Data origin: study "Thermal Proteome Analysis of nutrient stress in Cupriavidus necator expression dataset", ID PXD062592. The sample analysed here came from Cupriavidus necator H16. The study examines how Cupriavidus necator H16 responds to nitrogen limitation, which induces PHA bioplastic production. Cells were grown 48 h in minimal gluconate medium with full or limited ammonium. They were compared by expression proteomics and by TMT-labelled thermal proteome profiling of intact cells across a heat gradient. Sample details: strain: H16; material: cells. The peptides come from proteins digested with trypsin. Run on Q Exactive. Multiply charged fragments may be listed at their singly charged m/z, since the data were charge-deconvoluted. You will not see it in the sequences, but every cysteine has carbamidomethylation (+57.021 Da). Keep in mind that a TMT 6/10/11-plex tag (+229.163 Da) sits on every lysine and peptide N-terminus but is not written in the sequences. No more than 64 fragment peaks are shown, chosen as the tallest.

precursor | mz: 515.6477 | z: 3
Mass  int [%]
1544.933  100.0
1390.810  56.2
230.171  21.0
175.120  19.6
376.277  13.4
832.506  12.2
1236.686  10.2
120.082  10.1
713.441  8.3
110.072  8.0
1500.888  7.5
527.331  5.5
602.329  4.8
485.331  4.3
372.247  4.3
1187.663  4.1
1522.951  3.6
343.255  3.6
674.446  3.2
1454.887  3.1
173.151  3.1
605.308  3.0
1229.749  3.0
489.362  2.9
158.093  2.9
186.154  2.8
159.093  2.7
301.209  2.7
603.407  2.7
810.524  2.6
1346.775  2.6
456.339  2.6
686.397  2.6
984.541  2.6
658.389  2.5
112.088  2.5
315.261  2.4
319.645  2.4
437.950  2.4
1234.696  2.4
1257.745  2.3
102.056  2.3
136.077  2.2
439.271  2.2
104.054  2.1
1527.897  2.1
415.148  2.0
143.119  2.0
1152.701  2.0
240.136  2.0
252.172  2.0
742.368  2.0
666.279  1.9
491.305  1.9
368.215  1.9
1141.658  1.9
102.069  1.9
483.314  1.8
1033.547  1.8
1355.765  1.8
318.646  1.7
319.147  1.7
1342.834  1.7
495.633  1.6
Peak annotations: {"y1 +R": 175.120, "y5": 527.331, "y8 +AVI": 810.524, "b1 +A": 301.209, "b2 +A": 372.247, "b3 +L": 485.331, "b11": 1257.745, "y1-NH3": 158.093, "a11": 1229.749, "prec": 1544.933, "imm. R-NH3": 112.088, "cleaved tag": 230.171}
Call: AALIDAVIPAAIR + a sodium ion in place of a proton (+21.982 Da) (site open) [40%]